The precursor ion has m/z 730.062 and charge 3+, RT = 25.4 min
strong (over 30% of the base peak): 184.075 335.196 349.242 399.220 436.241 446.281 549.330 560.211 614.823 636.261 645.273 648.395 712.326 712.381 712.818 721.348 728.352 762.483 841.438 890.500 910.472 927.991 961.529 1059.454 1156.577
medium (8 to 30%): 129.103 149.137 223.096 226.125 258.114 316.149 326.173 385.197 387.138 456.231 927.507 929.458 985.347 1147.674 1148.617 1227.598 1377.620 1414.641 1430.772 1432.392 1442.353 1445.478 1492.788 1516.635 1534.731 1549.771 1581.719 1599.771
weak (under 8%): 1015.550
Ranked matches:
1. RIEAEELSLDAAELVITSTK (very likely)
Modifications: none
Molecular formula: C94H162N24O35
Intensity explained: 30%
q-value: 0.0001
Precursor neutral mass: 2187.164 Da
Order not fixed by the main ion series: R1-E6, S8-D10, A12-L14, S18-K20
Peak labels:
mz,ion
910.472,b8-H2O
728.352,b6
549.330,y5
335.196,y3
648.395,y6
436.241,y4
841.438,b7
1156.577,b10
129.103,y1-H2O
316.149,internal-SLD
456.231,b8-NH3++
927.507,b17++
1227.598,b11
1015.550,y10-NH3

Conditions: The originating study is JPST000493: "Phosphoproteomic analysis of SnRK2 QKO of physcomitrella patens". The protease here was trypsin. Spectrometer: TripleTOF 5600.